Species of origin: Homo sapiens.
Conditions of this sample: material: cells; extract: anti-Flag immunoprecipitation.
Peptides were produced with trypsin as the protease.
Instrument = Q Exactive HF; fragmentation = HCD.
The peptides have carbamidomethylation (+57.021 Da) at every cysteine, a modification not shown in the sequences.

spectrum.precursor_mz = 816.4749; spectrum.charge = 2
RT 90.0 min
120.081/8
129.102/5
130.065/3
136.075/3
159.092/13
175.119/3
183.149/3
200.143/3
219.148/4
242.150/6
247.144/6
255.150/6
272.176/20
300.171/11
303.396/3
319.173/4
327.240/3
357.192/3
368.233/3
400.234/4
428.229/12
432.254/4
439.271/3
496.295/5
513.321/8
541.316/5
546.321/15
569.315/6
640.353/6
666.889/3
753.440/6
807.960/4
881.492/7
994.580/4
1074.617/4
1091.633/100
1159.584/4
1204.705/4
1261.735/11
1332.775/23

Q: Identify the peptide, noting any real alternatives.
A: WLAGLPLQLAHLGSR
Chance of being right: 99%

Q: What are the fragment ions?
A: imm W (159.092); y1 (175.119); internal LQ (242.150); a2 (272.176); b2 (300.171); y3 (319.173); a4 (400.234); b4 (428.229); y4 (432.254); a5 (513.321); b5 (541.316); y10²⁺ (546.321); y5 (569.315); y6 (640.353); y13²⁺ (666.889); y7 (753.440); prec-NH3²⁺ (807.960); y8 (881.492); y9 (994.580); y10 (1091.633); y11 (1204.705); y12 (1261.735); y13 (1332.775)

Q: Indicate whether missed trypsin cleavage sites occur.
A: No missed sites.

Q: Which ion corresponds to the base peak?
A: What appears at m/z 1091.633 is y10, namely the last 10 residues (PLQLAHLGSR), charge 1+.

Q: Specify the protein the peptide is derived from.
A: Testis-expressed protein 10 (TEX10, Q9NXF1), residues 551 to 565.

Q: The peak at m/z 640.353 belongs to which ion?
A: m/z 640.353: y6, the last 6 residues (AHLGSR), charge 1+.